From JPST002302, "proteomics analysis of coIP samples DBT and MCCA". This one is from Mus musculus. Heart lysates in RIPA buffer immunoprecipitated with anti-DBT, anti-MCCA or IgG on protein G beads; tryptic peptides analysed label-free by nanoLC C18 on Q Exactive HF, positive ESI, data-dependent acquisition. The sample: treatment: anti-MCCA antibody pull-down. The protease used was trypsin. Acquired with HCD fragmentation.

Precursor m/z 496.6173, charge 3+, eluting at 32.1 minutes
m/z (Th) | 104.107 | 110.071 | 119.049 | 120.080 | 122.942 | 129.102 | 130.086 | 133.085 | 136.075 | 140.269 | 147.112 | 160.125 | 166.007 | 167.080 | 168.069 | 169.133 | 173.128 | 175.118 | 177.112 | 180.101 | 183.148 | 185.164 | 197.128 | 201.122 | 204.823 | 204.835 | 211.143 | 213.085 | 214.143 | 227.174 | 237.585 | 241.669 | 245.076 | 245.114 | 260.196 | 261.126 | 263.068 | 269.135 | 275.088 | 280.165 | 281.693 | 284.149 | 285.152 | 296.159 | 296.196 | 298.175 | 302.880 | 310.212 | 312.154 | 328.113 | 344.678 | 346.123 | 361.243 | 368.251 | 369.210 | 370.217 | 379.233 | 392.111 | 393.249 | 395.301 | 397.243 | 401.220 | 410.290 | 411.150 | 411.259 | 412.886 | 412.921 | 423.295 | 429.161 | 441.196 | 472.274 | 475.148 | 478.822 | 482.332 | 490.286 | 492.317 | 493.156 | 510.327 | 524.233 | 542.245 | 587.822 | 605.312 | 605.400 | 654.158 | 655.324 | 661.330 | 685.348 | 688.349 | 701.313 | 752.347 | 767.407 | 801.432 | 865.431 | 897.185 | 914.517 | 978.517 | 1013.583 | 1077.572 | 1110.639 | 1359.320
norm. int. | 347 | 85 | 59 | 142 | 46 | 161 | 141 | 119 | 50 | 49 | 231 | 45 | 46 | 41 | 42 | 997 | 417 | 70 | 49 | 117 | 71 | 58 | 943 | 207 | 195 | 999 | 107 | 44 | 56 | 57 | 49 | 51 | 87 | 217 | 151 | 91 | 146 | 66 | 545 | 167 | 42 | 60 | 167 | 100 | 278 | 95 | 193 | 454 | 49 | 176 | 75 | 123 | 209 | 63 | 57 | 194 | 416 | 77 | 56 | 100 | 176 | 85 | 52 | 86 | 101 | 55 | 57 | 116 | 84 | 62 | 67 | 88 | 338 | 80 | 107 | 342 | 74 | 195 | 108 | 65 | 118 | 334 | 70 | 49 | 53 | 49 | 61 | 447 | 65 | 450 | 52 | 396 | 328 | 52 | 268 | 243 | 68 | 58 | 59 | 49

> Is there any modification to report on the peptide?
Yes, list oxidation on M8.

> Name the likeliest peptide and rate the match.
ISLPVILM[+15.9949]DETLK
Estimated probability: 99%
Other candidates: nothing close

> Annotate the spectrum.
129.102 -> y1-H2O+, 130.086 -> y1-NH3+, 147.112 -> y1+, 173.128 -> a2+, 201.122 -> b2+, 260.196 -> y2+, 280.165 -> internal-SLP-H2O, 296.196 -> b3-H2O+, 298.175 -> internal-SLP, 310.212 -> internal-LPV, 328.113 -> internal-DET-H2O, 346.123 -> internal-DET, 361.243 -> y3+, 392.111 -> internal-M[+15.9949]DE, 393.249 -> b4-H2O+, 397.243 -> internal-SLPV, 411.259 -> b4+, 423.295 -> internal-LPVI, 472.274 -> y4-H2O+, 482.332 -> a5+, 490.286 -> y4+, 492.317 -> b5-H2O+, 493.156 -> internal-M[+15.9949]DET, 510.327 -> b5+, 587.822 -> y10++, 605.312 -> y5+, 605.400 -> b6-H2O+, 688.349 -> y6-CH4SO+, 752.347 -> y6+, 801.432 -> y7-CH4SO+, 865.431 -> y7+, 914.517 -> y8-CH4SO+, 978.517 -> y8+, 1013.583 -> y9-CH4SO+, 1110.639 -> y10-CH4SO+

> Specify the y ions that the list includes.
y1, y2, y3, y4, y5, y6, y7, y8 and y10.

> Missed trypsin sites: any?
The peptide contains none.

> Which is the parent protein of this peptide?
Sarcoplasmic/endoplasmic reticulum calcium ATPase 2 (Atp2a2, O55143), residues 972 to 984.

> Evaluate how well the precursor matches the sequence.
That is an error of -1.1 ppm, since the calculated m/z is 496.6178.